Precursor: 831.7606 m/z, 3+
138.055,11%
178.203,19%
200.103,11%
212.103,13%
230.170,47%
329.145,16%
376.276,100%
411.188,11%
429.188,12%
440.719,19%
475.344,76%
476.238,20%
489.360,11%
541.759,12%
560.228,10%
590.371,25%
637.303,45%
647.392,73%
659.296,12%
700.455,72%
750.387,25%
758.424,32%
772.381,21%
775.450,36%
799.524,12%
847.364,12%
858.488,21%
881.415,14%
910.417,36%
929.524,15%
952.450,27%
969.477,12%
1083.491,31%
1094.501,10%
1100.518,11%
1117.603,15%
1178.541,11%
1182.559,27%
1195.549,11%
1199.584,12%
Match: QAEVLGYHAMVLSTAM[Oxidation]QGDVK[TMT6plex], 99%
Formula: C105[13C]4H178N27[15N]O34S2
Calculated mass: 2492.2606 Da
Mass error: -0.3 ppm
Intensity explained: 67%
Backbone bonds with an ion: 10 of 20
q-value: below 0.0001
From protein: Glycerate kinase (Glyctk, Q8QZY2)
Protein positions: 322-342
Species: Mus musculus
Order taken from the database: Q1-A2, V4-A9, L12-M16
Fragment ions:
138.055,11% "?"
178.203,19% "?"
200.103,11% "b2"
212.103,13% "?"
230.170,47% "cleaved tag"
329.145,16% "b3"
376.276,100% "y1"
411.188,11% "b4-NH3"
429.188,12% "int(GYHA)"
440.719,19% "b8-H2O++"
475.344,76% "y2"
476.238,20% "b9-H2O++"
489.360,11% "?"
541.759,12% "b10-H2O++"
560.228,10% "?"
590.371,25% "y3"
637.303,45% "?"
647.392,73% "y4"
659.296,12% "?"
700.455,72% "?"
750.387,25% "?"
758.424,32% "y5-NH3"
772.381,21% "?"
775.450,36% "y5"
799.524,12% "?"
847.364,12% "?"
858.488,21% "y6-CH4SO"
881.415,14% "b8-NH3"
910.417,36% "?"
929.524,15% "y7-CH4SO"
952.450,27% "b18++"
969.477,12% "b9"
1083.491,31% "b10-NH3"
1094.501,10% "?"
1100.518,11% "b10"
1117.603,15% "y9-CH4SO"
1178.541,11% "?"
1182.559,27% "b11-NH3"
1195.549,11% "?"
1199.584,12% "b11"

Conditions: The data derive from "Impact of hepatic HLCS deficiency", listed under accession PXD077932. In terms of species, the sample is from Mus musculus. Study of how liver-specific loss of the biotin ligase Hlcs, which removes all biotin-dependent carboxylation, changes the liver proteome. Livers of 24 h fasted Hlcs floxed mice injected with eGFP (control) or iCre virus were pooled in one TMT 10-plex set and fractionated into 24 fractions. Experimental condition: run type: fraction series; material: liver; genotype: Hlcs floxed; time: 24 h fasted; tmt mix: eGFP-injected control and iCre-injected Hlcs liver knockout; fraction: 13. Protein cleavage by trypsin. Mass spectrometer Orbitrap Fusion Lumos, fragmentation HCD.